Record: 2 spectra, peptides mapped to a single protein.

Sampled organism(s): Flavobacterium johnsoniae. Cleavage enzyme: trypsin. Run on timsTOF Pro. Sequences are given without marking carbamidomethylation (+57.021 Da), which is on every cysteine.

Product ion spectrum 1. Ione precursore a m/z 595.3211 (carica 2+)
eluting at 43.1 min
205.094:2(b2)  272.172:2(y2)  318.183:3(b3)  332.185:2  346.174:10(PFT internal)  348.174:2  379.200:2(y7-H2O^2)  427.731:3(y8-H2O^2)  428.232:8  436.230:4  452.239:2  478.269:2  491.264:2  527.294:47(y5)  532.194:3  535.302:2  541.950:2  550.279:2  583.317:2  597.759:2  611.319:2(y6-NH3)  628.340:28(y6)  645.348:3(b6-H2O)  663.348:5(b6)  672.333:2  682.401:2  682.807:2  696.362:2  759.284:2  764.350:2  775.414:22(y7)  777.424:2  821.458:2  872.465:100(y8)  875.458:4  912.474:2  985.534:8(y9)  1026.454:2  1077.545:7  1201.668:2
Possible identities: {"FGLPFTPSAPR": 0.99}

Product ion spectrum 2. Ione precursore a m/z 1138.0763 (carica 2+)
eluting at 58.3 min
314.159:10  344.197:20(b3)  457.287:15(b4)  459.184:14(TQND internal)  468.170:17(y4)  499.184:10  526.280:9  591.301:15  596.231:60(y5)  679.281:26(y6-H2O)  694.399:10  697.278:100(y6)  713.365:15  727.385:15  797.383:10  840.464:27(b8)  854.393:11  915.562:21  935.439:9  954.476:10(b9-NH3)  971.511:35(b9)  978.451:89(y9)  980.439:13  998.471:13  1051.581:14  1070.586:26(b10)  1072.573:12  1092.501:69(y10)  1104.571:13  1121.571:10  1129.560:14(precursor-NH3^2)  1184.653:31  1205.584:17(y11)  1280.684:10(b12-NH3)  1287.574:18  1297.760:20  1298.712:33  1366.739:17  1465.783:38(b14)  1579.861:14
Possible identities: {"VFPIPTNAMVLNPALTQNDGY": 0.99}

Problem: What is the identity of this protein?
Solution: RagB/SusD domain protein (Fjoh_3126, A5FF76).

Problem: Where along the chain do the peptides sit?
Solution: FGLPFTPSAPR (305-315), VFPIPTNAMVLNPALTQNDGY (517-537).

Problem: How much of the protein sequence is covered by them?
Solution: Sequence coverage is 6% (32 of 537 residues).